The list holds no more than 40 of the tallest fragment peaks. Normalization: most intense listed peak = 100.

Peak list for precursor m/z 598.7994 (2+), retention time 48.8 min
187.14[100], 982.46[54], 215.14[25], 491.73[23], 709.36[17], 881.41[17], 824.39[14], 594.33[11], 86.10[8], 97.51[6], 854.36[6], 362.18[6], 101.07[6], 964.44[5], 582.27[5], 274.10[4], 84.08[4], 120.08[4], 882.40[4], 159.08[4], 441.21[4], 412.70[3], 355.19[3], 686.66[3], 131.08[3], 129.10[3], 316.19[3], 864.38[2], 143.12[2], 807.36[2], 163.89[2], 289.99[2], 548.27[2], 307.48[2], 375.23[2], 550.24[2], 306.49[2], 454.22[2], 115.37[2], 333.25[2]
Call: TITGN(+0.98)DGRFSK
Chance of being right: 99%
PTMs: deamidation on N5; Monoisotopic mass: 1195.5833 Da; Mass error: +0.8 ppm; Matched intensity: 85%; Bonds covered: 6 of 10; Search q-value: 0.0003; Order not shown by the fragments: G7-K11
Interpreted peaks:
187.14: a2
982.46: y9
215.14: b2
491.73: y9++
709.36: y6
881.41: y8
824.39: y7
594.33: y5
86.10: imm(L/I)
964.44: y9-H2O
274.10: internal TGN(+0.98)
84.08: imm(K-NH3)
120.08: imm(F)
159.08: internal TG
441.21: y8++
412.70: y7++
355.19: y6++
131.08: internal TG-CO
129.10: y1-H2O
316.19: b3
864.38: y8-NH3
807.36: y7-NH3
548.27: y10++

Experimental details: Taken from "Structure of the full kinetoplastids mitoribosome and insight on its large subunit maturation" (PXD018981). The study's record names Leishmania tarentolae and Trypanosoma cruzi cruzi. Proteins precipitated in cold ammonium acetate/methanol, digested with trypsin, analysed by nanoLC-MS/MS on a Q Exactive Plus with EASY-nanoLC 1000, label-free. Enzymatic digestion was performed using trypsin.